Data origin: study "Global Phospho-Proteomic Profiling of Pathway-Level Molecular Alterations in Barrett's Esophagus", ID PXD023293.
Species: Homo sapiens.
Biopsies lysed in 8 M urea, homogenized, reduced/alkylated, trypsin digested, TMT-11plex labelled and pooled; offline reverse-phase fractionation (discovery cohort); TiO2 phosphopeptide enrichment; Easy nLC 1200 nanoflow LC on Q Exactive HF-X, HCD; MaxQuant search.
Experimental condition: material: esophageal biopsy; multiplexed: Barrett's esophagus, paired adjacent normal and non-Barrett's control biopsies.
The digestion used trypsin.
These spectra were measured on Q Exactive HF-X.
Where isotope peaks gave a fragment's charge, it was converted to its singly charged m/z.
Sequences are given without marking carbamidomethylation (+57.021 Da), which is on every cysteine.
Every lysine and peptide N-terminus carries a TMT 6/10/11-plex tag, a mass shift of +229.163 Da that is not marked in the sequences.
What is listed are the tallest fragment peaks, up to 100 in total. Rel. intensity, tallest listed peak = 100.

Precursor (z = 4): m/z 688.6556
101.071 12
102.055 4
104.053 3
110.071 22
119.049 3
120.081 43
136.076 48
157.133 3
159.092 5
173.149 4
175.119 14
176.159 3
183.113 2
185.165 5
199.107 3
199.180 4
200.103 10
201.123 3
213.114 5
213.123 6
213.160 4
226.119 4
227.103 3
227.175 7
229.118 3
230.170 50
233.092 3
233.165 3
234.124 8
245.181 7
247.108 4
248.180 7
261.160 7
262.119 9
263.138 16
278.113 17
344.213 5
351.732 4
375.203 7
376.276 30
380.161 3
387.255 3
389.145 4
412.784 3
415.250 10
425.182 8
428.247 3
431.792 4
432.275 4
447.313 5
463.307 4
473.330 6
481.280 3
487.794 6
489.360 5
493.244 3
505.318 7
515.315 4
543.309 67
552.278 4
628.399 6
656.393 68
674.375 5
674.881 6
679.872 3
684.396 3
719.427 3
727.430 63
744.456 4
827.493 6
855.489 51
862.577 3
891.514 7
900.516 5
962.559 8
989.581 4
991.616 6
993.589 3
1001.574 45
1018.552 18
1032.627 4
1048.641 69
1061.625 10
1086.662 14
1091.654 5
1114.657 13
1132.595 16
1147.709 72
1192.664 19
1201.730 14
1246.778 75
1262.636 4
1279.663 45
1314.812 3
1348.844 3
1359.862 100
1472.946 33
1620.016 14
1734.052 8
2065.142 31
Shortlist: {"NAQLAQYNFILVVGEKEK": "99%"}
PTMs: only the fixed ones
Monoisotopic mass: 2750.5939 Da
Explained intensity: 73%
Cleavages seen: 17 of 17
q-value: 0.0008
Precursor neutral mass: 2750.593 Da
Peak assignments: 101.071 (Q immonium) | 102.055 (E immonium) | 120.081 (F immonium) | 136.076 (Y immonium) | 185.165 (LV-CO internal) | 199.180 (IL-CO internal) | 200.103 (AQ internal) | 213.160 (LV internal) | 227.175 (IL internal) | 230.170 (intact tag) | 233.165 (FI-CO internal) | 234.124 (NF-CO internal) | 261.160 (FI internal) | 262.119 (NF internal) | 278.113 (YN internal) | 344.213 (b1) | 375.203 (NFI internal) | 376.276 (y1) | 387.255 (a2) | 415.250 (b2) | 425.182 (YNF internal) | 431.792 (y3++) | 505.318 (y2) | 515.315 (a3) | 543.309 (b3) | 628.399 (a4) | 656.393 (b4) | 684.396 (prec-NH3++++) | 727.430 (b5) | 827.493 (a6) | 855.489 (b6) | 862.577 (y3) | 991.616 (y4) | 1018.552 (b7) | 1048.641 (y5) | 1132.595 (b8) | 1147.709 (y6) | 1246.778 (y7) | 1262.636 (b9-NH3) | 1279.663 (b9) | 1359.862 (y8) | 1472.946 (y9) | 1620.016 (y10) | 1734.052 (y11)